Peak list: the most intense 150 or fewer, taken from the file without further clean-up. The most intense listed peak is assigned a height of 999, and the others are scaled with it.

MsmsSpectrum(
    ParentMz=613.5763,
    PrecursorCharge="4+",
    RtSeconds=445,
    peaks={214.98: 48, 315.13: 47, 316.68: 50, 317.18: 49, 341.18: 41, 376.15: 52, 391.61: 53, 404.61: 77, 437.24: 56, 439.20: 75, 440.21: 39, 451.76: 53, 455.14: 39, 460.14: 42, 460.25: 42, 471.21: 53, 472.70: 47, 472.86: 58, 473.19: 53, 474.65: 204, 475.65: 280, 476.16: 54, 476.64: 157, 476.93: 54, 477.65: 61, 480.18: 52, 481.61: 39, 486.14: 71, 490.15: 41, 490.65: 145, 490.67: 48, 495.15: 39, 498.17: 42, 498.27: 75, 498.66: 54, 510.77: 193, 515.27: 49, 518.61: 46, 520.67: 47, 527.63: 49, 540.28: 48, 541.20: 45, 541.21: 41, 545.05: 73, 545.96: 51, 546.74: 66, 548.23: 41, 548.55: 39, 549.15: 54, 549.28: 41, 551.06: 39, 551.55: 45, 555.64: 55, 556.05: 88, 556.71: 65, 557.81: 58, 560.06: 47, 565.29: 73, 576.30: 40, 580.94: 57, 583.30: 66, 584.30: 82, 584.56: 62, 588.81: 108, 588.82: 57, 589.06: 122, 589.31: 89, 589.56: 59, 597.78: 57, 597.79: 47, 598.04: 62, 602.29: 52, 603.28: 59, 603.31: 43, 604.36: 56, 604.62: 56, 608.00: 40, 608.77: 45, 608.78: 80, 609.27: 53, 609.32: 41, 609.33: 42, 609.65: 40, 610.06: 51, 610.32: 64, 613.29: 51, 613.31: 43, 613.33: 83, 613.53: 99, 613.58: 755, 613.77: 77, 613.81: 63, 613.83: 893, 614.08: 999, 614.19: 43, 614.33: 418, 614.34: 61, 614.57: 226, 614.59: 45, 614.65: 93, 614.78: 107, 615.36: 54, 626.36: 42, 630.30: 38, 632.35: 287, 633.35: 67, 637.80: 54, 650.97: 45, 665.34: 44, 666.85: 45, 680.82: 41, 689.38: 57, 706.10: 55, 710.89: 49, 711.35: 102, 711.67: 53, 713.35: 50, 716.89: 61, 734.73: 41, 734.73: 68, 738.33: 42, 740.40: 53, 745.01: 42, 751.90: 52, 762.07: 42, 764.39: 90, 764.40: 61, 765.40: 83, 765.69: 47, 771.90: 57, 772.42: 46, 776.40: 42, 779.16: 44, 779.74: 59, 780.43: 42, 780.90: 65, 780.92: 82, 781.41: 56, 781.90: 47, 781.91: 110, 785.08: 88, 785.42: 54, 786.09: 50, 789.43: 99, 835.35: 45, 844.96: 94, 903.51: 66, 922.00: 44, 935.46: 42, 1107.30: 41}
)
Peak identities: 316.68 -> b6^2+, 437.24 -> b8-18^2+, 451.76 -> y7^2+, 498.27 -> y4, 510.77 -> b9^2+, 588.81 -> y20^4+, 589.06 -> y20^4+ isotope, 589.31 -> y20^4+ 2nd isotope, 589.56 -> y20^4+ 3rd isotope, 609.32 -> b16^3+, 609.33 -> parent-17^4+, 609.65 -> b16^3+ isotope, 613.58 -> parent^4+, 613.83 -> parent^4+ isotope, 614.08 -> parent^4+ 2nd isotope, 614.33 -> parent^4+ 3rd isotope, 626.36 -> y5, 632.35 -> b6, 633.35 -> b6 isotope, 711.35 -> b13^2+, 740.40 -> b19^3+, 771.90 -> y13-18^2+, 780.90 -> y13^2+, 789.43 -> y6, 844.96 -> y14^2+
Assignment: VARYAAMKEGSQEKIYKKHDV
Posterior probability: 0.99
Molecular formula: C108H175N31O32S | Precursor mass error: +0.8 ppm | Bonds covered: 11 of 20 | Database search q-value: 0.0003 | From protein: Corrinoid adenosyltransferase MMAB (Mmab, Q9D273) | Species: Mus musculus

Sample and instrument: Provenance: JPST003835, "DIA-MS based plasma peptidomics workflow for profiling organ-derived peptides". Organism of origin: Mus musculus. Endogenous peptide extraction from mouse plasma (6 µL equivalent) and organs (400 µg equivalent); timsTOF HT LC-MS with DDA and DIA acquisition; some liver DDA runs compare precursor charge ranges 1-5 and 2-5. Experimental condition: material: kidney; extract: endogenous peptide extract. Keep in mind that nobody digested this sample with a protease before measuring it. Source instrument: timsTOF HT.